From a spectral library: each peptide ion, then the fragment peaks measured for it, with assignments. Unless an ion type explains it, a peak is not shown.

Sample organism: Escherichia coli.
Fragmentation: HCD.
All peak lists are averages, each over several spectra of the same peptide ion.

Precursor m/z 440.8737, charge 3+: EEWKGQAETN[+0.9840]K
[
(101.071;15) (imm Q)
(102.055;38) (a1)
(129.102;100) (y1-H2O)
(130.086;20) (y1-NH3)
(147.113;35) (y1)
(159.092;57) (imm W)
(173.092;10) (y3-H2O(2+))
(186.124;11) (KG internal)
(231.097;13) (a2)
(241.081;16) (b2-H2O)
(262.139;22) (y2)
(363.187;24) (y3)
(438.725;13) (y8(2+))
(474.215;9) (y4-H2O)
(492.230;9) (y4)
(531.765;8) (y9(2+))
(563.267;16) (y5)
(612.280;9) (b5-H2O)
(748.347;21) (y7)
]
Reliability: firm

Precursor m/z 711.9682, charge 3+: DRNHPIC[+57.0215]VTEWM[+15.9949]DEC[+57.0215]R
[
(110.072;30) (imm H)
(175.119;61) (y1)
(183.150;22) (PI-CO internal)
(211.144;21) (PI internal)
(367.192;33) (b6(2+))
(447.207;77) (b7(2+))
(464.192;21) (y3)
(495.243;20) (a4)
(496.740;32) (b8(2+))
(523.237;100) (b4)
(538.258;35) (b9-H2O(2+))
(547.262;18) (b9(2+))
(579.213;21) (y4)
(611.784;36) (b10(2+))
(726.254;28) (y5)
(733.378;23) (b6)
(848.335;24) (y6-CH4SO)
(912.331;41) (y6)
(1041.382;21) (y7)
(1078.423;22) (y8-CH4SO)
(1142.417;37) (y8)
]
Reliability: firm